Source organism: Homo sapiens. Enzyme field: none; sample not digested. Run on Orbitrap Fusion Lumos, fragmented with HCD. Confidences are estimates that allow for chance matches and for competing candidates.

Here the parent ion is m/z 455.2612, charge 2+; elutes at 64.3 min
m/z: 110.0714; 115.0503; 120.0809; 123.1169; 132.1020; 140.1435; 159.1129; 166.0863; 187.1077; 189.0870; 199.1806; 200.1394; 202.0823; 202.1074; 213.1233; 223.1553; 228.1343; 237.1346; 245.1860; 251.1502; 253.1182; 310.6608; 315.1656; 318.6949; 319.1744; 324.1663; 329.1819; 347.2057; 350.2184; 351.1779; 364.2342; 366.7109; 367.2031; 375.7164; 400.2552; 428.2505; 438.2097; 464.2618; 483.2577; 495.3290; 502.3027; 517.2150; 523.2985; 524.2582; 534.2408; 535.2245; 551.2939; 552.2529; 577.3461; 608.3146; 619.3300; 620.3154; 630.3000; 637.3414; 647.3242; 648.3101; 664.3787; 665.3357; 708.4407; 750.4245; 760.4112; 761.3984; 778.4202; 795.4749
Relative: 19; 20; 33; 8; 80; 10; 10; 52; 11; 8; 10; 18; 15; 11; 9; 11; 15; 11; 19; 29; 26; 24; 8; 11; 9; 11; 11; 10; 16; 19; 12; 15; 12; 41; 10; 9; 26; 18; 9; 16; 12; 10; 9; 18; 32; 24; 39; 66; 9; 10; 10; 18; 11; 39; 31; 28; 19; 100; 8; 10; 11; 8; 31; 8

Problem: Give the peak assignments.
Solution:
ion	m/z
y1	132.1020
y2	245.1860
y4	495.3290
y6	708.4407
y7	795.4749
b2	115.0503
b3	202.0823
b6	552.2529
b7	665.3357
b8	778.4202
b6-H2O	534.2408
b6-NH3	535.2245
b7-H2O	647.3242
b7-NH3	648.3101
b7-H2O++	324.1663
b8-H2O	760.4112
b8-NH3	761.3984
a6	524.2582
a7	637.3414
a8	750.4245
int(HI-CO)	223.1553
int(VH)	237.1346
int(HI)	251.1502
int(VHI)	350.2184
int(NVH)	351.1779
int(HII)	364.2342
int(SNVH)	438.2097
int(NVHI)	464.2618
Imm-H	110.0714

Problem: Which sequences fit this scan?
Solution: GGSNVHIIL
How sure: 0.99

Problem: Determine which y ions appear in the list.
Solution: y1, y2, y4, y6 and y7.

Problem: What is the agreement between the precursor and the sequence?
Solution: The computed m/z is 455.2613; the error is therefore -0.1 ppm.